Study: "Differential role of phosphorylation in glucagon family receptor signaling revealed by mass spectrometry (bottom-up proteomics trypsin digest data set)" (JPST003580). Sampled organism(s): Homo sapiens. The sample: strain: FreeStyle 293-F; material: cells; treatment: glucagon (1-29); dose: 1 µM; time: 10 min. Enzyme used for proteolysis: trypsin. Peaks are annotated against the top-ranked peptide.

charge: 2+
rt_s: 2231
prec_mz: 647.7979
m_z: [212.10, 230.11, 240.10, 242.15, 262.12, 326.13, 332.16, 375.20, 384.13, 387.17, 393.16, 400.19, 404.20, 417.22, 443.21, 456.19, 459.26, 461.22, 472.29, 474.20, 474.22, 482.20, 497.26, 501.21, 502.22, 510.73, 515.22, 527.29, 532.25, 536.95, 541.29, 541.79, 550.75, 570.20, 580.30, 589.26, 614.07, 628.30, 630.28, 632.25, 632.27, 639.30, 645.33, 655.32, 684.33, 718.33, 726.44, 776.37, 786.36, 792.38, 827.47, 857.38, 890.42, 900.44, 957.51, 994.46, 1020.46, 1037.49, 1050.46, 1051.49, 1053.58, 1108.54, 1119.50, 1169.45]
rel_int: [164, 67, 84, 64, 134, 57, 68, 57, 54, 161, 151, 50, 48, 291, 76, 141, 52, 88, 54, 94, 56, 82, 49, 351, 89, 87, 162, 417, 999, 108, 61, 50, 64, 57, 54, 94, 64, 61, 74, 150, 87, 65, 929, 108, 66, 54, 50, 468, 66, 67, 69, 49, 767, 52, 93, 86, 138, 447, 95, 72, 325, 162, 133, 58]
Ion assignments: 417.22 = y3 +QNR; 532.25 = y4 +D; 645.33 = y5 +I; 776.37 = y6 +M; 890.42 = y7 +N; 1037.49 = y8 +F; 1108.54 = y9 +A; 400.19 = y3-NH3; 515.22 = y4-NH3; 628.30 = y5-NH3; 1020.46 = y8-NH3; 510.73 = y8-NH3++; 240.10 = b2-H2O; 387.17 = b3-H2O; 501.21 = b4-H2O; 632.25 = b5-H2O; 230.11 = a2; 262.12 = internal FN; 393.16 = internal FNM; 474.20 = internal NMID
Match: [Carbamidomethyl]-EAFNMIDQNR, probability 65% / E[Carbamidomethyl]AFNMIDQNR, probability 20%
Positional isomers that this scan does not fully resolve.
Measured neutral mass: 1293.581 Da